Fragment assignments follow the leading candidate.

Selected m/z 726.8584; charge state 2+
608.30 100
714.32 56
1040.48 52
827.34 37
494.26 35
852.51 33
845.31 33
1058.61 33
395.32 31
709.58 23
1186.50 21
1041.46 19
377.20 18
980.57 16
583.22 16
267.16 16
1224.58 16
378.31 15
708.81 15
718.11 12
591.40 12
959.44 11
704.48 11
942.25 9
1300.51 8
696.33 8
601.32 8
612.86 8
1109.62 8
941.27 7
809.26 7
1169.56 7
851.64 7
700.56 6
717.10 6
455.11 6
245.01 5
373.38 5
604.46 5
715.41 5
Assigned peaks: 267.16 -> y2 | 395.32 -> y3 | 494.26 -> y4 | 608.30 -> y5 | 852.51 -> y7 | 980.57 -> y8 | 1109.62 -> y9 | 1224.58 -> y10 | 612.86 -> y10^2+ | 601.32 -> b5 | 845.31 -> b7 | 959.44 -> b8 | 1058.61 -> b9 | 1186.50 -> b10 | 1300.51 -> b11 | 377.20 -> y3-H2O | 591.40 -> y5-NH3 | 704.48 -> y6-NH3 | 455.11 -> b4-H2O | 583.22 -> b5-H2O | 714.32 -> b6-H2O | 827.34 -> b7-H2O | 941.27 -> b8-H2O | 1040.48 -> b9-H2O | 1169.56 -> b10-NH3 | 718.11 -> precursor-H2O^2+ | 715.41 -> b6-H2O 13C
Proposed peptide: EVDEQMLNVQNK[Label:13C(6)], almost certain, 99%
Modified residues: a heavy SILAC label on K12
Elemental formula: C53[13C]6H99N17O23S
Mass error: +0.1 ppm
Share of listed intensity explained: 82%
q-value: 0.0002
Observed mass: 1451.702 Da

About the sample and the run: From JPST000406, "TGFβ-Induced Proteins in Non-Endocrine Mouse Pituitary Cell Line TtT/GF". The sample originates from Mus musculus. Sample details: strain: TtT/GF; material: cultured cells; silac mix: vehicle (light) and SB431542 TGFβ receptor I inhibitor (heavy); fraction: fraction 2. Protease for the digest: trypsin. Data were collected on LTQ Orbitrap. Low-resolution MS/MS; allow 0.5 m/z on fragment masses.